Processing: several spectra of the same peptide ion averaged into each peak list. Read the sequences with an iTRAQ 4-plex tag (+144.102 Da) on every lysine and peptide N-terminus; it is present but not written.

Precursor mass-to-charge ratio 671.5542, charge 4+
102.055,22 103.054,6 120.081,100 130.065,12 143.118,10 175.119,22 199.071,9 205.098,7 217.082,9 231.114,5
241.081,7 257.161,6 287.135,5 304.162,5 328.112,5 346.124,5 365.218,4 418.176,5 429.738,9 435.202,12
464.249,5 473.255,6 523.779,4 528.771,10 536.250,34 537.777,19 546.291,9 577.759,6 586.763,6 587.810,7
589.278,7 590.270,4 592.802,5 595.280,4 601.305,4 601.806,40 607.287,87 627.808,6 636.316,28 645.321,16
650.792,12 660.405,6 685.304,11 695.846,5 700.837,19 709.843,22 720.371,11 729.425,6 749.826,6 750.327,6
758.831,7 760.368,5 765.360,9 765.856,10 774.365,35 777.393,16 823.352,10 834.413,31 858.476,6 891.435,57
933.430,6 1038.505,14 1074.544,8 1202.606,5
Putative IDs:
1) KGWS(+79.97)ESEQSEEFGGGIATMER	secure, 98%
Modified residues: phosphorylation on S4; Protein's organism: Mus musculus; Stretches of unproven order: K1-W3, S4-E7, S9-E10
Assignments:
175.119: y1
304.162: y2
435.202: y3
536.250: y4
607.287: y5
720.371: y6
777.393: y7
834.413: y8
891.435: y9
1038.505: y10
660.405: b3
586.763: b7++
650.792: b8++
758.831: b10++
823.352: b11++
287.135: y2-NH3
418.176: y3-NH3
589.278: y5-H2O
760.368: y7-NH3
729.425: b4-H3PO4
365.218: b4-H3PO4++
858.476: b5-H3PO4
429.738: b5-H3PO4++
473.255: b6-H3PO4++
1074.544: b7-H3PO4
537.777: b7-H3PO4++
577.759: b7-H2O++
1202.606: b8-H3PO4
601.806: b8-H3PO4++
645.321: b9-H3PO4++
685.304: b9-H2O++
709.843: b10-H3PO4++
749.826: b10-H2O++
774.365: b11-H3PO4++
933.430: b15-H3PO4++
199.071: internal ES-H2O
205.098: internal FG
217.082: internal ES
328.112: internal ESE-H2O
346.124: internal ESE
102.055: E immonium
120.081: F immonium
750.327: b10-H2O++ iso1

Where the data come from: In terms of species, the sample is from Mus musculus. Peptide fragmentation: HCD.